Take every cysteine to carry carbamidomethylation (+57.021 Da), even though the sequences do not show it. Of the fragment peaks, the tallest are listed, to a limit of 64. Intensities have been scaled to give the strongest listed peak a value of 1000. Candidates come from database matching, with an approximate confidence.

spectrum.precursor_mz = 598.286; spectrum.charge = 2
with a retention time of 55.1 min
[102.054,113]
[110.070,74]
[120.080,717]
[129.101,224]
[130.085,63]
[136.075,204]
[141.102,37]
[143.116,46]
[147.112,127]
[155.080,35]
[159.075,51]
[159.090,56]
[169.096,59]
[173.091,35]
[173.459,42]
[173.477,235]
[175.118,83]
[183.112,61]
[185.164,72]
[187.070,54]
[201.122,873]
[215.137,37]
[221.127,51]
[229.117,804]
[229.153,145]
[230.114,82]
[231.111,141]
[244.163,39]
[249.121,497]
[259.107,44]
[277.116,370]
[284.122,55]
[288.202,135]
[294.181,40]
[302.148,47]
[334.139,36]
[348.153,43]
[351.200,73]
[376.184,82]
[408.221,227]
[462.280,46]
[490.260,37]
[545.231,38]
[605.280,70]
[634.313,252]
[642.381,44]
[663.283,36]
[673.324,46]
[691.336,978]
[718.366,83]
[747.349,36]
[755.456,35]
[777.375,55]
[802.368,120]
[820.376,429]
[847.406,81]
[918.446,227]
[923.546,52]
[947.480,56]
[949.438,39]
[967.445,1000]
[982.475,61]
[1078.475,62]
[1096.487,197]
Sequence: VEFEGPEGGFK
Probability correct: 0.99
Calculated mass: 1194.5557 Da; Explained intensity: 74%; Bonds covered: 9 of 10; Taxon: Labeo rohita; Measured neutral mass: 1194.557 Da
Explained peaks: 147.112 y1, 294.181 y2, 351.200 y3, 408.221 y4, 634.313 y6, 691.336 y7, 820.376 y8, 967.445 y9, 1096.487 y10, 229.117 b2, 376.184 b3, 129.101 y1-H2O, 130.085 y1-NH3, 673.324 y7-H2O, 802.368 y8-H2O, 949.438 y9-H2O, 1078.475 y10-H2O, 201.122 a2, 155.080 internal GP, 159.075 internal EG-CO, 187.070 internal EG, 249.121 internal EF-CO, 259.107 internal EF-H2O, 277.116 internal EF, 284.122 internal EGP, 334.139 internal FEG, 102.054 E immonium, 120.080 F immonium

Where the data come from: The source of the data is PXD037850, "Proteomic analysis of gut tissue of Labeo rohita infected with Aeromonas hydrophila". The biological source of the sample is Labeo rohita. Sample conditions: material: intestine tissue; treatment: vehicle (PBS injection); time: 48 hours post infection. Protease: trypsin. Recorded with HCD fragmentation (instrument: Orbitrap Fusion).